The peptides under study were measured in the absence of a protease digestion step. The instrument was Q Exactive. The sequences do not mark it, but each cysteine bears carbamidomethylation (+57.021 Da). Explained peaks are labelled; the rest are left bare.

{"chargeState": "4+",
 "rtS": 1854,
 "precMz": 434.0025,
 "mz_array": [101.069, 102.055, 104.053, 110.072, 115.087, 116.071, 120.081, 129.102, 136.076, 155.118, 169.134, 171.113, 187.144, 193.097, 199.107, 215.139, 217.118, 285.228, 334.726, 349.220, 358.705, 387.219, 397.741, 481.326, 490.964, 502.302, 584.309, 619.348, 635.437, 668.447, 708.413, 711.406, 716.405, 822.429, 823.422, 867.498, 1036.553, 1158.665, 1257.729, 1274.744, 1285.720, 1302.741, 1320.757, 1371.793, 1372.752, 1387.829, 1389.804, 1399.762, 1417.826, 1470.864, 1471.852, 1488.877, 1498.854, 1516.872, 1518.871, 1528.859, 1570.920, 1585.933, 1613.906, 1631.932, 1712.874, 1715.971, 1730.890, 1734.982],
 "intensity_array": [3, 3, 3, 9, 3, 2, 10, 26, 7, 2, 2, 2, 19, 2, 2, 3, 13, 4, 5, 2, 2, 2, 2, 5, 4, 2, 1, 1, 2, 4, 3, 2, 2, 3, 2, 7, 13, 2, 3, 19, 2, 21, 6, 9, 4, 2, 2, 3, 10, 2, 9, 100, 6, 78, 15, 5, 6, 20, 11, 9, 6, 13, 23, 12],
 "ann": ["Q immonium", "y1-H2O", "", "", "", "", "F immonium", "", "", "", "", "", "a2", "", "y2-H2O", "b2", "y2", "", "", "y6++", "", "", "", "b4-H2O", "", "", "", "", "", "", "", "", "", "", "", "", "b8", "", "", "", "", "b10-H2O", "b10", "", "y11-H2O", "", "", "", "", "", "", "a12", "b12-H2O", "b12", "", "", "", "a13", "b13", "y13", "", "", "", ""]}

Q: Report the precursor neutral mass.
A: 1731.981 Da, found by subtracting 1.00728 from the m/z and multiplying the difference by 4.

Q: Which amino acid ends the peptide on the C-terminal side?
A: Threonine (T).

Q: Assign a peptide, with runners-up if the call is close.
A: TLKRFFQDKRPVPT (confidence 99%)

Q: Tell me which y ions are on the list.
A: y2, y6 and y13.